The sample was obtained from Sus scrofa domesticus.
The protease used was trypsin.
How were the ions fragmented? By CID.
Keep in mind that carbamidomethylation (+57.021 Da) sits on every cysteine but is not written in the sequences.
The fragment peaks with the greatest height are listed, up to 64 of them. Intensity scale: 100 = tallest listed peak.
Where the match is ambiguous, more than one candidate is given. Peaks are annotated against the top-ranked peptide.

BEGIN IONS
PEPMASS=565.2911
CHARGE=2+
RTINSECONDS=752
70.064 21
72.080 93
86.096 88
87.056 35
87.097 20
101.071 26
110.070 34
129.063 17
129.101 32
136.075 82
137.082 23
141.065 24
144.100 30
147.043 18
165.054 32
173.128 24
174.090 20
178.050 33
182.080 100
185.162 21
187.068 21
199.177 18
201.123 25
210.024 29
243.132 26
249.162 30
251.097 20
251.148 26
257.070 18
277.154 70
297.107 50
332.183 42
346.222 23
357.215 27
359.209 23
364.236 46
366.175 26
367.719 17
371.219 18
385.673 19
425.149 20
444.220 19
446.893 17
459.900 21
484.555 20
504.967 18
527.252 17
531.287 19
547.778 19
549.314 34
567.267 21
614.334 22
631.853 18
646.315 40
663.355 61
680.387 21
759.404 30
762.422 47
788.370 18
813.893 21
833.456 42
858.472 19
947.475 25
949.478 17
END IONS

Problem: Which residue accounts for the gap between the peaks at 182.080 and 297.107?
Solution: The observed gap, 115.027, agrees with the residue mass of aspartate (D), 115.027.

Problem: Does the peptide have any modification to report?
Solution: No modifications to list.

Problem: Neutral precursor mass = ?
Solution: In daltons, 1128.568, from (m/z − 1.00728) × 2.

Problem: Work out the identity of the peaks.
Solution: y1 182.08, V immonium 72.08, L/I immonium 86.10, Y immonium 136.08, b6 663.36, y2 297.11, b7 762.42, b3 364.24, b8 833.46, b6^2+ 332.18, N immonium 87.06, H immonium 110.07, b5 549.31, b2 251.15, Q immonium 101.07, b3-18 346.22

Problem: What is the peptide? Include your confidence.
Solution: {"HILGQNVADY": 0.99}

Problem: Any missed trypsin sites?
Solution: No, none.

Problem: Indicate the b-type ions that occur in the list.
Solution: b2, b3, b5, b6, b7 and b8.

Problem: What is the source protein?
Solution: Large ribosomal subunit protein uL18 (A0A8D0TQL2), residues 198 to 207; number of other genes with the same peptide: 6.